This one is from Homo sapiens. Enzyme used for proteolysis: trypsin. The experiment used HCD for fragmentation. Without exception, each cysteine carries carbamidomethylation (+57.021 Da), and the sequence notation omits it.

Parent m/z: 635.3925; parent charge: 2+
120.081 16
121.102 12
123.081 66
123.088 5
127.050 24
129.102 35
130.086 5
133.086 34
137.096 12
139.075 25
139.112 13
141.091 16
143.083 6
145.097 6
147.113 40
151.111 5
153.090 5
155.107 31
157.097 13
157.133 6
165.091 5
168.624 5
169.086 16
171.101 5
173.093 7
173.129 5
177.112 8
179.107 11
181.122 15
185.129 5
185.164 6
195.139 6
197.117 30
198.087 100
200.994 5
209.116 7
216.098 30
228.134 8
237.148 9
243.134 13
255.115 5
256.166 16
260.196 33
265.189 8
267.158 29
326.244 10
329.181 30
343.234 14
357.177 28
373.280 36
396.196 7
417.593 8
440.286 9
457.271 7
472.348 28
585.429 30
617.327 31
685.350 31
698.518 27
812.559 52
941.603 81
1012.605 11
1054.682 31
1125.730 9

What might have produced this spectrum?
(carb)-TALENLIVLLK
Conf.: secure

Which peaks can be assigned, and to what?
147.113 [y1] | 260.196 [y2] | 373.280 [y3] | 472.348 [y4] | 585.429 [y5] | 698.518 [y6] | 812.559 [y7] | 941.603 [y8] | 1054.682 [y9] | 1125.730 [y10] | 216.098 [b2] | 329.181 [b3] | 685.350 [b6] | 129.102 [y1-H2O] | 130.086 [y1-NH3] | 198.087 [b2-H2O] | 157.133 [AL-CO internal] | 185.129 [AL internal] | 228.134 [NL internal] | 243.134 [LE internal] | 326.244 [LIV internal] | 357.177 [LEN internal] | 440.286 [NLIV internal]

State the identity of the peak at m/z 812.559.
Peak m/z 812.559 -> y7: the last 7 residues (NLIVLLK), charge 1+.

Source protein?
E3 ubiquitin-protein ligase HECTD1 (HECTD1, Q9ULT8), residues 891 to 901.

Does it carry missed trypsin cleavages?
Count: 0.